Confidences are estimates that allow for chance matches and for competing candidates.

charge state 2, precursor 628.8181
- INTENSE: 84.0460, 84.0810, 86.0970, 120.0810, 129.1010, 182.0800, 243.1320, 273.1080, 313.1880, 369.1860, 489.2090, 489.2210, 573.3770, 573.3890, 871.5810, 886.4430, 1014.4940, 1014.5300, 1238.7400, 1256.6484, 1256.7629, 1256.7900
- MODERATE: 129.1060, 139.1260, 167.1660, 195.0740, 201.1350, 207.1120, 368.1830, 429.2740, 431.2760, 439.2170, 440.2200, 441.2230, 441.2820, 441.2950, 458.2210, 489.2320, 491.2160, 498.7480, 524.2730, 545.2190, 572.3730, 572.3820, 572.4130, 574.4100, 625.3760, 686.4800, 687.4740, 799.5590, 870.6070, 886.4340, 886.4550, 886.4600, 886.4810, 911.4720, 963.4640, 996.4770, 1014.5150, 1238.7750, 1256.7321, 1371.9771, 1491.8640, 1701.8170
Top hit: LEQGGRLSSFY - strong, 85%
Precursor mass error: +1.5 ppm; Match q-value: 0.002; Protein: Ankyrin repeat and LEM domain-containing protein 2 (ANKLE2, Q86XL3); Position in protein: 111-121; Order taken from the database: L1-E2, G4-F10
Fragment assignments: y1 = 182.0800; y8 = 886.4430; y9 = 1014.4940; b2 = 243.1320; y9-H2O = 996.4770; y9-H2O^2 = 498.7480; b9-NH3 = 911.4720; L/I immonium = 86.0970; F immonium = 120.0810

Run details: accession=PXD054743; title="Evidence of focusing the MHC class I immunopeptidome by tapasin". This one is from Homo sapiens. Experimental condition: strain: LCL 721.220; material: B-lymphoblast cell line; genotype: HLA-B*44:02 with tapasin; extract: MHC class I immunoaffinity purified peptides, acid eluted; fraction: 7. No protease was used to prepare these peptides. The mass spectrometer used for acquisition was TripleTOF 5600.